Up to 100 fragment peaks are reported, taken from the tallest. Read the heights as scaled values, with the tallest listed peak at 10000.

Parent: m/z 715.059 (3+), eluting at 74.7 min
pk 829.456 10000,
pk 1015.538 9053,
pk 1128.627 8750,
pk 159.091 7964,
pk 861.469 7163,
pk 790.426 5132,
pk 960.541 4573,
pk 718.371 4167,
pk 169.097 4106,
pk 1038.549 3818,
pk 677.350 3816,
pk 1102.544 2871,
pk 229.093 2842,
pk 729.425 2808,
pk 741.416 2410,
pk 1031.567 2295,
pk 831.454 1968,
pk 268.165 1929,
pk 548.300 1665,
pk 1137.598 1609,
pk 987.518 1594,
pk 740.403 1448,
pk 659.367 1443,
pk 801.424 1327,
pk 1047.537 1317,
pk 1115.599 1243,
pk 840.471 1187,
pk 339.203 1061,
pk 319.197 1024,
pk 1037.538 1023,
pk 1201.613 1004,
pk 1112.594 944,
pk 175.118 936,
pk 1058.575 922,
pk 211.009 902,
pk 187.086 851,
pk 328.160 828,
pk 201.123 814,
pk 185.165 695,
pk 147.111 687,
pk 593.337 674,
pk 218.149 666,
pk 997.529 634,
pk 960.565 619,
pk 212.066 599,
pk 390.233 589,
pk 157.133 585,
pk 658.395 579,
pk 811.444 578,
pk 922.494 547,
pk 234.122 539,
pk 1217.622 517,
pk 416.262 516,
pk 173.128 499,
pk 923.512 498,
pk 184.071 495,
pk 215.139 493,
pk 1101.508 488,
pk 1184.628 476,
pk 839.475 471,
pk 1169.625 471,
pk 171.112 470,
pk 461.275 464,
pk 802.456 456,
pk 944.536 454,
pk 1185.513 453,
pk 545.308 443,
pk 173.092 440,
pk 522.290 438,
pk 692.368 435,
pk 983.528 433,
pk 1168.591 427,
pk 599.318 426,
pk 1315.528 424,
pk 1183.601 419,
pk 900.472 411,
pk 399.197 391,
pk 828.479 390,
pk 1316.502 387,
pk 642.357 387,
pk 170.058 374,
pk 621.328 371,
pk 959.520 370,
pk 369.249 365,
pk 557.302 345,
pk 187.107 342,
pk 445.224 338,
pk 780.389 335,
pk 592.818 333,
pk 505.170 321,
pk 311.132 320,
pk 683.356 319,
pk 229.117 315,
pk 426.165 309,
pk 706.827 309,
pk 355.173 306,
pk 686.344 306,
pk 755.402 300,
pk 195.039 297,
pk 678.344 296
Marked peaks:
* 147.111 = y1 +K
* 218.149 = y2 +A
* 319.197 = y3 +T
* 390.233 = y4 +A
* 461.275 = y5 +A
* 548.300 = y6 +S
* 677.350 = y7 +E
* 790.426 = y8 +I
* 861.469 = y9 +A
* 960.541 = y10 +V
* 1031.567 = y11 +A
* 1128.627 = y12 +P
* 445.224 = b5
* 659.367 = b7 +IT
* 829.456 = b9 +GI
* 1015.538 = b10 +W
* 1112.594 = b11 +P
* 201.123 = y2-NH3
* 187.107 = y4-NH3^2+
* 169.097 = b2-NH3
* 811.444 = b9-H2O
* 997.529 = b10-H2O
* 171.112 = internal-GI
* 173.092 = internal-AT
* 215.139 = internal-IT
* 268.165 = internal-PAV
* 339.203 = internal-PAVA
* 159.091 = imm(W)
Rank 1: KGGMAITGIWPAVAIESAATAK - 0.99
Modified residues: none
Molecular formula: C96H159N25O28S
Monoisotopic mass: 2142.1507 Da
Intensity explained: 57%
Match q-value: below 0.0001
Protein: Short chain dehydrogenase (SMACR_06717, A0A8S8ZLP9)
Protein positions: 248-269
Taxon: Sordaria macrospora
Measured neutral mass: 2142.155 Da
Likely also present: NNVDM(ox)VFASFIR [z=2] - y1 175.118, b2 229.093, b3 328.160, y5 593.337, y6 740.403, y7 839.475

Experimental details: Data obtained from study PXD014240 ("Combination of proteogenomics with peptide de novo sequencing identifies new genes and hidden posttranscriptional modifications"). In terms of species, the sample is from Sordaria macrospora. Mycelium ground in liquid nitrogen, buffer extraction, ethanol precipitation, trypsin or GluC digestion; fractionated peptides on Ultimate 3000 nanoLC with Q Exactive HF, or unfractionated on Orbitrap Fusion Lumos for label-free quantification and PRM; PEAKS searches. The peptides come from proteins digested with trypsin.